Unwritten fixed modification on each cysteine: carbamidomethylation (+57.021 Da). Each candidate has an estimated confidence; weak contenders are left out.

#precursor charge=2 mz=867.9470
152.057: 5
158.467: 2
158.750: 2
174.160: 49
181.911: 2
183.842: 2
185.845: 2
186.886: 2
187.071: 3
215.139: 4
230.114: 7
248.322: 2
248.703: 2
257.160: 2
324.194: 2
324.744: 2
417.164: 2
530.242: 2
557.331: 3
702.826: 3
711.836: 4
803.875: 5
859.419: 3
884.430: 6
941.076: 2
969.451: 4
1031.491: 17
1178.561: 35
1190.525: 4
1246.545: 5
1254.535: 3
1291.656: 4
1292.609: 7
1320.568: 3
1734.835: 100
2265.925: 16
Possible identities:
1) LTTQIFFGPTYYQR - highly likely, 90%
Chemical formula: C83H119N19O22; Mass error: +1.0 ppm; Protein match: DNA-directed RNA polymerase II subunit RPB2 (rpb-2, Q10578); Position in protein: 1043-1056; Organism: Caenorhabditis elegans; Order not fixed by the main ion series: L1-T2, T3-Q4, G8-R14
Fragment annotation: 215.14 -> b2 | 557.33 -> b5 | 859.42 -> prec-NH3²⁺ | 884.43 -> y7 | 1031.49 -> y8 | 1178.56 -> y9 | 1291.66 -> y10

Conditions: Derived from Caenorhabditis elegans. Recorded for this sample: material: whole worm lysate, RNA bait pulldown; time: gravid adult; medium: NGM plates with E. coli HB101. The protein sample was treated with trypsin for digestion. Data were collected on Q Exactive. The software merged each recognised isotope cluster into one peak at charge 1.